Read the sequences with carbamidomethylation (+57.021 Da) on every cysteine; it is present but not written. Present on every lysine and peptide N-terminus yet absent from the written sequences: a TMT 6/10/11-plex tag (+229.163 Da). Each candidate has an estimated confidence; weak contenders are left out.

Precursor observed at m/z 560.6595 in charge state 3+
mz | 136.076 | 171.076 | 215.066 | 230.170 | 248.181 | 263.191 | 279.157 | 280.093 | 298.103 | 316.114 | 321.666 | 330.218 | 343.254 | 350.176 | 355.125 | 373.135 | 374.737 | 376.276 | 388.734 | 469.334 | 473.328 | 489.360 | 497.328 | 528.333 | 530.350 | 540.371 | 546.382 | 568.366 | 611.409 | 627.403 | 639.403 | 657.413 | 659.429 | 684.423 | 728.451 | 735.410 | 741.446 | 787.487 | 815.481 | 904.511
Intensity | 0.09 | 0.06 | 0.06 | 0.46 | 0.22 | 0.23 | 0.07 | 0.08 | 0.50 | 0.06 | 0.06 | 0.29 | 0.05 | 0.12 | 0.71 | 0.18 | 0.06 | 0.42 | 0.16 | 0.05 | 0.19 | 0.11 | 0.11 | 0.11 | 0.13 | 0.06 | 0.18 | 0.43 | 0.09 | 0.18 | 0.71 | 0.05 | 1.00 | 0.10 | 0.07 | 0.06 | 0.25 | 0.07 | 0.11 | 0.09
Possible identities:
1. GPIAAHYGGPGPK [high, 99%]
Molecular formula: C72[13C]8H124N18[15N]2O19; Theoretical neutral mass: 1678.9561 Da; Precursor mass error: +0.4 ppm; Matched intensity: 44%; Species: Homo sapiens; Measured neutral mass: 1678.957 Da
Peak labels: 639.40: b5, 230.17: whole tag, 568.37: b4, 376.28: y1, 741.45: y6, 473.33: y2, 627.40: y4, 388.73: b6++, 530.35: y3, 497.33: b3, 684.42: y5, 904.51: y7, 611.41: a5, 136.08: immonium Y, 540.37: a4, 469.33: a3

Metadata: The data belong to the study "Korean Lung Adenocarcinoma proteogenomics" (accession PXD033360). The material is from Homo sapiens. Sample conditions: material: lung tissue; clinical group: never-smoker lung adenocarcinoma without EGFR or ALK alteration; extract: tryptic peptides, high-pH reversed-phase fraction, global proteome; fraction: 10. Digest: trypsin. The instrument was Q Exactive, and the fragmentation method was HCD.